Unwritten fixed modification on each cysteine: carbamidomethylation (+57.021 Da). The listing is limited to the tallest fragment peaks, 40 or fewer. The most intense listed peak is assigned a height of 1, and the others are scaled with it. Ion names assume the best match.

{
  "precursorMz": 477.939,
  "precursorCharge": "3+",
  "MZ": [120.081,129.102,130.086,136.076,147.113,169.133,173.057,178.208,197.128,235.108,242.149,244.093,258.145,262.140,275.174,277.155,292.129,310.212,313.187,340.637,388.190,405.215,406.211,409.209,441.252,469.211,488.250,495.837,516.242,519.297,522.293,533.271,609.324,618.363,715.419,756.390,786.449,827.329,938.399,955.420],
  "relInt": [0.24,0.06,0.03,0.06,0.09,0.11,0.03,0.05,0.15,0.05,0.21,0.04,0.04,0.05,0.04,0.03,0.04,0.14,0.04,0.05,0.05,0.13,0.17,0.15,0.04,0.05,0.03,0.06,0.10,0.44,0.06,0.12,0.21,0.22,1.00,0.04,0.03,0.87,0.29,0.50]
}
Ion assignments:
m/z 129.102: y1-H2O+
m/z 130.086: y1-NH3+
m/z 136.076: imm(Y)
m/z 147.113: y1+
m/z 169.133: int PV-CO
m/z 197.128: int PV
m/z 242.149: b3+
m/z 258.145: y2-NH3+
m/z 275.174: y2+
m/z 277.155: int YL
m/z 292.129: int QY
m/z 310.212: int PVL
m/z 313.187: int ALQ
m/z 405.215: int LQY
m/z 406.211: y3+
m/z 441.252: int PVLM
m/z 516.242: b5-NH3+
m/z 519.297: y4+
m/z 533.271: b5+
m/z 618.363: y5+
m/z 715.419: y6+
m/z 786.449: y7+
Top hit: GALQYLAPVLMQK 99%
Mods: none
Calculated mass: 1430.7956 Da
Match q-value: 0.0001
Neutral mass: 1430.795 Da
Order not shown by the fragments: G1-L3, Q4-Y5

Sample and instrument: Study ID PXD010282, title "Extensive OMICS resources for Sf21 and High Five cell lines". The study's record names Spodoptera frugiperda and Trichoplusia ni. Conditions of this sample: strain: High Five; material: cells; extract: tryptic peptides, high pH reversed-phase prefractionated; method: MaxQuant Andromeda peak list, HCD FTMS. Digestion: trypsin. Fragment peaks have been charge-reduced to 1+ wherever their charge could be determined.